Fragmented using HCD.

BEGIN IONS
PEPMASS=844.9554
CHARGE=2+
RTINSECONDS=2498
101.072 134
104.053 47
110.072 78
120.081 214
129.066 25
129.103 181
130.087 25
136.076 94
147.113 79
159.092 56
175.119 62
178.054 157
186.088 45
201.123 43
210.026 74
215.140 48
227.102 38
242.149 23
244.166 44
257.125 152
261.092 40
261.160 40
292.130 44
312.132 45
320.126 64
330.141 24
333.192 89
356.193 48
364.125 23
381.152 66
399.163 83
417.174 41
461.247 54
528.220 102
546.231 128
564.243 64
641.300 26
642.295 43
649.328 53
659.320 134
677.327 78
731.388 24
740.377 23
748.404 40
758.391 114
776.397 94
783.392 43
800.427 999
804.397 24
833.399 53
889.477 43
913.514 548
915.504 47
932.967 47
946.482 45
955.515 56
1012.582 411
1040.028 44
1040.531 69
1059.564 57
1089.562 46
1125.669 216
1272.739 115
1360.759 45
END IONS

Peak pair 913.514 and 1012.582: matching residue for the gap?
The gap equals 99.068 and corresponds to valine (V), which has a residue mass of 99.068.

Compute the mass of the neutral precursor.
That works out to 1687.896 Da: (m/z − 1.00728) × 2.

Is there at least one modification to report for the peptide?
Modifications to report: none.

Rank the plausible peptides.
SAGGGSFLVIPLEQTGR, 99%

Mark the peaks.
101.072: Imm-Q | 120.081: Imm-F | 129.066: int AG | 175.119: y1 | 186.088: int AGG | 261.160: int FL | 292.130: int GSF | 312.132: b5-H2O | 330.141: b5 | 333.192: y3 | 399.163: b6-H2O | 417.174: b6 | 461.247: y4 | 546.231: b7-H2O | 564.243: b7 | 649.328: a8 | 659.320: b8-H2O | 677.327: b8 | 748.404: a9 | 758.391: b9-H2O | 776.397: b9 | 800.427: y7 | 889.477: b10 | 913.514: y8 | 1012.582: y9 | 1125.669: y10 | 1272.739: y11